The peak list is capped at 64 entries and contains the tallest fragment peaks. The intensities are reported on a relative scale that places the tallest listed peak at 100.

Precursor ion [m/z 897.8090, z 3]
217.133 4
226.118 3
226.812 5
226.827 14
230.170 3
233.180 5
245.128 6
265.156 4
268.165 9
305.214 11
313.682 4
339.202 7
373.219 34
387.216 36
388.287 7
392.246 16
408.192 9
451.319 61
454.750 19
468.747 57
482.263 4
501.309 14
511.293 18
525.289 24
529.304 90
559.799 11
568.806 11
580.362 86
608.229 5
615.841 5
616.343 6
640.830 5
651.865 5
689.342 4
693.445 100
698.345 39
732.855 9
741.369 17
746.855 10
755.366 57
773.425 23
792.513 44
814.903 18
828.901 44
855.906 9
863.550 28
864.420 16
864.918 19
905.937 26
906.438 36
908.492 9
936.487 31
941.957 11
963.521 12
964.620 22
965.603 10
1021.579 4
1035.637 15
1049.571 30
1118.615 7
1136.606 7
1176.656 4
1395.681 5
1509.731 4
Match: [+304.2071]-SHPFYISGSDNFATAVIEK[+304.2071], probability 0.90
Mods: a TMTpro tag on the N-terminus and a TMTpro tag on K19
Molecular formula: C111[13C]14H189N25[15N]4O36
Calculated mass: 2690.4201 Da
Error: -5.5 ppm
Bond coverage: 17 of 18
Protein match: Asparaginase (Bd2485, Q6MKB9)
Organism: Bdellovibrio bacteriovorus
Interpreted peaks: 217.133 (internal PF-CO); 245.128 (internal PF); 265.156 (b2(2+)); 305.214 (whole tag); 313.682 (b3(2+)); 387.216 (b4(2+)); 392.246 (b1); 408.192 (internal PFY); 451.319 (y1); 468.747 (b5(2+)); 501.309 (a2); 511.293 (b2-H2O); 525.289 (b6(2+)); 529.304 (b2); 559.799 (b7-H2O(2+)); 568.806 (b7(2+)); 580.362 (y2); 640.830 (b9(2+)); 689.342 (b10-H2O(2+)); 693.445 (y3); 698.345 (b10(2+)); 746.855 (b11-NH3(2+)); 755.366 (b11(2+)); 773.425 (b4); 792.513 (y4); 828.901 (b12(2+)); 855.906 (b13-NH3(2+)); 863.550 (y5); 864.420 (b13(2+)); 864.918 (b13(2+) isotope); 905.937 (b14-H2O(2+)); 906.438 (b14-NH3(2+)); 908.492 (a5); 936.487 (b5); 941.957 (b15-NH3(2+)); 1021.579 (a6); 1035.637 (y7); 1049.571 (b6); 1136.606 (b7); 1395.681 (b10); 1509.731 (b11)

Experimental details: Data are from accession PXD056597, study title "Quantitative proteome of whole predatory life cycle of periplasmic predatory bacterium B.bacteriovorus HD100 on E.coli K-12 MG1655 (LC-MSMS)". Species of origin: Bdellovibrio bacteriovorus HD100. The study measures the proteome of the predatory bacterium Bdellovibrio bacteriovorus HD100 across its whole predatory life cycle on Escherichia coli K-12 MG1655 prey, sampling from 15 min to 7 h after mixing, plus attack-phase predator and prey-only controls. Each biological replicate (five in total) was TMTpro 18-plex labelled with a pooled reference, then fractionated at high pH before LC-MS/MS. Experimental condition: strain: HD100 and K-12 MG1655; material: cell pellet; genotype: wild type; medium: Ca/HEPES buffer. Digestion of the proteins employed trypsin. The instrument in this experiment was Orbitrap Fusion Lumos.